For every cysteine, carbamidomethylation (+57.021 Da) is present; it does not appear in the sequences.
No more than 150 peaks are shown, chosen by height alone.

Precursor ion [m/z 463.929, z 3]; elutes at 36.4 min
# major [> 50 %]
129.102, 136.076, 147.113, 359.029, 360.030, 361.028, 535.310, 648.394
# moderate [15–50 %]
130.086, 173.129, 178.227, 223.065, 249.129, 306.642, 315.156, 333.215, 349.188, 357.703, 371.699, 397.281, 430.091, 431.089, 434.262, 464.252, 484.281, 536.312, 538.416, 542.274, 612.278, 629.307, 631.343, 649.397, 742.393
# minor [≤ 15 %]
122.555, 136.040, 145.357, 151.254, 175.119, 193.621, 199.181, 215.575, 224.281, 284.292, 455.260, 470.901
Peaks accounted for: 147.11: y1 +K, 333.22: y3 +SV, 434.26: y4 +T, 535.31: y5 +T, 648.39: y6 +I, 631.34: y11++, 542.27: b4, 629.31: b5 +S, 315.16: b5++, 742.39: b6 +I, 371.70: b6++, 129.10: y1-H2O, 130.09: y1-NH3, 484.28: y9-H2O++, 612.28: b5-NH3, 306.64: b5-NH3++, 536.31: y5 iso1, 649.40: y6 iso1
Candidate peptides:
* KFEHSIITTSVK (confidence 99%)
Mods: none | Backbone bonds with an ion: 8 of 11 | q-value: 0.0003 | Protein match: LCCL domain-containing protein, putative (PBANKA_0204500, A0A509AF04) | Observed mass: 1388.765 Da | Residues the ladder does not order: F2-H4, S10-V11

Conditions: The sample comes from Plasmodium berghei ANKA. Sample conditions: strain: ANKA. The peptides result from digestion with trypsin. Spectra were acquired on Orbitrap Fusion Lumos.